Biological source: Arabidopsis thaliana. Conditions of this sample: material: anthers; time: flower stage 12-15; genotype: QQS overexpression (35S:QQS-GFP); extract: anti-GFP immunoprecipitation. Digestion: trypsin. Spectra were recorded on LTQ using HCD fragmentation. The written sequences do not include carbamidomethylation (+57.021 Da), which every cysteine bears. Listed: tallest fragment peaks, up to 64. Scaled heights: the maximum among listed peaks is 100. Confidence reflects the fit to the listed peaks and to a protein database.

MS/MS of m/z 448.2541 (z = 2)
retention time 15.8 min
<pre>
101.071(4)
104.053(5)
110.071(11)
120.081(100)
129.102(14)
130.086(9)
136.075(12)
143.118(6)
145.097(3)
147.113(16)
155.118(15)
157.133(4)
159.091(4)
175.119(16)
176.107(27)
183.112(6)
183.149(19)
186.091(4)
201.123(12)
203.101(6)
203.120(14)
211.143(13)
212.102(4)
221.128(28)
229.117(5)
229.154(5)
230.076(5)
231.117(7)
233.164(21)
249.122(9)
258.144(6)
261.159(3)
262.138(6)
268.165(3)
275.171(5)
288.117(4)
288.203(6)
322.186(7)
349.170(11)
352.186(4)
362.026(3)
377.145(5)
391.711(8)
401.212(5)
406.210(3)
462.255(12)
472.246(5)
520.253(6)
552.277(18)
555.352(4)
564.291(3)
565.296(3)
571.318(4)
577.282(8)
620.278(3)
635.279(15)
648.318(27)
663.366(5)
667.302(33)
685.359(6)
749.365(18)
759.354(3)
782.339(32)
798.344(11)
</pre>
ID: LPNVAPER
Reliability: fairly high
Modifications: none; Molecular formula: C39H66N12O12; Precursor error: +1.5 ppm; Explained intensity: 11%; Cleavages seen: 6 of 7; Neutral mass: 894.494 Da
Ion assignments:
<pre>
101.071(4) <?>
104.053(5) <?>
110.071(11) <?>
120.081(100) <?>
129.102(14) <?>
130.086(9) <?>
136.075(12) <?>
143.118(6) <?>
145.097(3) <?>
147.113(16) <?>
155.118(15) <?>
157.133(4) <?>
159.091(4) <?>
175.119(16) <y1>
176.107(27) <?>
183.112(6) <?>
183.149(19) <a2>
186.091(4) <?>
201.123(12) <?>
203.101(6) <?>
203.120(14) <?>
211.143(13) <b2>
212.102(4) <?>
221.128(28) <?>
229.117(5) <?>
229.154(5) <?>
230.076(5) <?>
231.117(7) <?>
233.164(21) <?>
249.122(9) <?>
258.144(6) <?>
261.159(3) <?>
262.138(6) <?>
268.165(3) <?>
275.171(5) <?>
288.117(4) <?>
288.203(6) <?>
322.186(7) <?>
349.170(11) <?>
352.186(4) <?>
362.026(3) <?>
377.145(5) <?>
391.711(8) <y7²⁺>
401.212(5) <y3>
406.210(3) <?>
462.255(12) <?>
472.246(5) <y4>
520.253(6) <?>
552.277(18) <?>
555.352(4) <?>
564.291(3) <?>
565.296(3) <?>
571.318(4) <y5>
577.282(8) <?>
620.278(3) <?>
635.279(15) <?>
648.318(27) <?>
663.366(5) <?>
667.302(33) <?>
685.359(6) <y6>
749.365(18) <?>
759.354(3) <?>
782.339(32) <?>
798.344(11) <?>
</pre>